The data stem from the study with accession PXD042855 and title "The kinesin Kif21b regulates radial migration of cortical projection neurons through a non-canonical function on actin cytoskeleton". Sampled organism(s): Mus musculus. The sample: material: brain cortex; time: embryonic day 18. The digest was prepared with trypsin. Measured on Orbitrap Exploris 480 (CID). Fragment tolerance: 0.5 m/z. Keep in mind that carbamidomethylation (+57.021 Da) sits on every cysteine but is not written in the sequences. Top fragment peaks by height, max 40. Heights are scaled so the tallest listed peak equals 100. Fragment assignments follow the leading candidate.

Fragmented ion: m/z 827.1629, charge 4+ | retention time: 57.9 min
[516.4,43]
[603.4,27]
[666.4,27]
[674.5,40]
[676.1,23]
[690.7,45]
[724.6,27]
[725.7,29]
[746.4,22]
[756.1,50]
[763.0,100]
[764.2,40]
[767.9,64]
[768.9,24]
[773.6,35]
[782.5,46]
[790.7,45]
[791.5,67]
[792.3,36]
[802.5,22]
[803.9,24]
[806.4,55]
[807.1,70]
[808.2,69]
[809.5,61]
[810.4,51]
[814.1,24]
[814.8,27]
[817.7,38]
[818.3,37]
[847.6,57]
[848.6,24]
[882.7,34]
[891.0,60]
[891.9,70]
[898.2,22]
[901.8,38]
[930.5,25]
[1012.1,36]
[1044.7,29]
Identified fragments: 516.4 = y5, 603.4 = y6, 674.5 = y7, 773.6 = y8, 806.4 = y16(2+), 847.6 = b16(2+), 891.0 = b17(2+), 930.5 = b18-18(2+)
Ranking: {"AITSAQGEHQINQMALSPSGSM(ox)LYVASGNAVR isolated at M+1": "50%", "AITSAQGEHQ(deam)INQMALSPSGSM(ox)LYVASGNAVR": "10%", "AITSAQ(deam)GEHQINQMALSPSGSM(ox)LYVASGNAVR": "10%", "AITSAQGEHQIN(deam)QMALSPSGSM(ox)LYVASGNAVR": "10%"}
Neutral mass: 3304.622 Da (M+1 peak)